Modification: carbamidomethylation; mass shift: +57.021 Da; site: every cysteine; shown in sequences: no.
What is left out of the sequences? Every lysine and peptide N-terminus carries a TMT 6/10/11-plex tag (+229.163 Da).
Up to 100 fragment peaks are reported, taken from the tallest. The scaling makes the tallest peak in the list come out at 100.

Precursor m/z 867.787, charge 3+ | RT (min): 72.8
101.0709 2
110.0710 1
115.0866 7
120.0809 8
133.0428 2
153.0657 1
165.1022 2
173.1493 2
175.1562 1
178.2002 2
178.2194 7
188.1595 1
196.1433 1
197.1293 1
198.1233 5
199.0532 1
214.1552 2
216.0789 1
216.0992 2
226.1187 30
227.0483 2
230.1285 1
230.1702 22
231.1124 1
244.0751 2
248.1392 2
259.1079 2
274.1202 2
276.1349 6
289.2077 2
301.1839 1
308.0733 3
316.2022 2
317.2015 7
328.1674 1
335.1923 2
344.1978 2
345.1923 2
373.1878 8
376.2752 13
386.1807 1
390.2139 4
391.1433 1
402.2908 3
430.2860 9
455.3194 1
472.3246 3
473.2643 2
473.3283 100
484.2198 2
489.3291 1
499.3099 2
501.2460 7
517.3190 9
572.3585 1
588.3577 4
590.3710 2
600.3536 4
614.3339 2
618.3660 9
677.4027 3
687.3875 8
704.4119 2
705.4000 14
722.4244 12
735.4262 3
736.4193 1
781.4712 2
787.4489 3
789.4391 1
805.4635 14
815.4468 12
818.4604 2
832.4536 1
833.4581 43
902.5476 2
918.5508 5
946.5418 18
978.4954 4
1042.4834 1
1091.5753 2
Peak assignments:
ion	m/z
y(1)	376.2752
y(2)	473.3283
y(3)	588.3577
y(4)	735.4262
y(6)	1042.4834
b(1)	317.2015
b(2)	430.2860
b(3)	517.3190
b(4)	618.3660
b(5)	705.4000
b(6)	833.4581
b(7)	946.5418
y(2)-H2O	455.3194
y(5)-CH4SO	818.4604
y(6)-CH4SO	978.4954
y(7)-CH4SO	1091.5753
b(3)-H2O	499.3099
b(4)-H2O	600.3536
b(5)-H2O	687.3875
b(6)-H2O	815.4468
a(1)	289.2077
a(2)	402.2908
a(3)	489.3291
a(4)	590.3710
a(5)	677.4027
a(6)	805.4635
a(7)	918.5508
internal PQ-CO	198.1233
internal SQ	216.0992
internal PQ	226.1187
internal QF-CO	248.1392
internal IC	274.1202
internal QF	276.1349
internal CM[Oxidation]	308.0733
internal PQF	373.1878
internal PQFQ	501.2460
internal PQFQI	614.3339
imm Q	101.0709
imm F	120.0809
imm C(cam)	133.0428
tag ion	230.1702
Sequences that fit:
#1 SLSTSQIPQFQICM[Oxidation]FDPK (near certain)
Mods: oxidation on M14 | Formula: C110[13C]8H187N25[15N]2O34S2 | Matched intensity: 82% | Cleavages seen: 12 of 17 | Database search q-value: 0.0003 | Protein match: Carnitine O-palmitoyltransferase 1, muscle isoform (Cpt1b, Q924X2) | Taxon: Mus musculus | Measured neutral mass: 2600.339 Da | Cleavage: one end was not made by the enzyme | Residues the ladder does not order: P8-I12, C13-M14

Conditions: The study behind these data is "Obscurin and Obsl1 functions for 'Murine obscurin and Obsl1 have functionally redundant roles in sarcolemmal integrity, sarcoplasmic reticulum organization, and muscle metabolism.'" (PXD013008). The sample under study is from Mus musculus. Recorded for this sample: run type: fraction series; material: tibialis anterior muscle. The protein sample was treated with trypsin for digestion. The peptide ions were fragmented by HCD; the mass spectrometer was LTQ Orbitrap Elite.